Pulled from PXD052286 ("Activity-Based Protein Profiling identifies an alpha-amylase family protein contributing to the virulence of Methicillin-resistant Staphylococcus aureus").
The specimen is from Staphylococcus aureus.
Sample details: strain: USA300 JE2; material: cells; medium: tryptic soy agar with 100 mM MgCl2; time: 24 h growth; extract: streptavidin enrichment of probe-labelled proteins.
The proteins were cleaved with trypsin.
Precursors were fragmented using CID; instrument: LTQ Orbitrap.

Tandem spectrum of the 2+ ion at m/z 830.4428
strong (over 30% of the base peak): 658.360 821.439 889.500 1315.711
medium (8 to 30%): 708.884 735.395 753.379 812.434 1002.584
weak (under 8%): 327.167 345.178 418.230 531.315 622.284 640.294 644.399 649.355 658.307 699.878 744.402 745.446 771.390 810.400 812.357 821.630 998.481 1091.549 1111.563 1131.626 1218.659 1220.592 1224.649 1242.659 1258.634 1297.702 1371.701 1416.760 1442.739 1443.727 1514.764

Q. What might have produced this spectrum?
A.
1. TAATPSEIGSTLIEAAK: 0.99

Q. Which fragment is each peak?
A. y4 418.230, y5 531.315, y6 644.399, y7 745.446, y9 889.500, y10 1002.584, y11 1131.626, y12 1218.659, y13 1315.711, y13++ 658.360, y14 1416.760, y14++ 708.884, y15++ 744.402, b4 345.178, b7 658.307, b8 771.390, b13 1242.659, b14 1371.701, b15 1442.739, y13-H2O 1297.702, y13-H2O++ 649.355, y14-H2O++ 699.878, y15-H2O++ 735.395, b4-H2O 327.167, b7-H2O 640.294, b8-H2O 753.379, b9-H2O 810.400, b11-H2O 998.481, b12-H2O 1111.563, b13-H2O 1224.649, precursor-H2O++ 821.439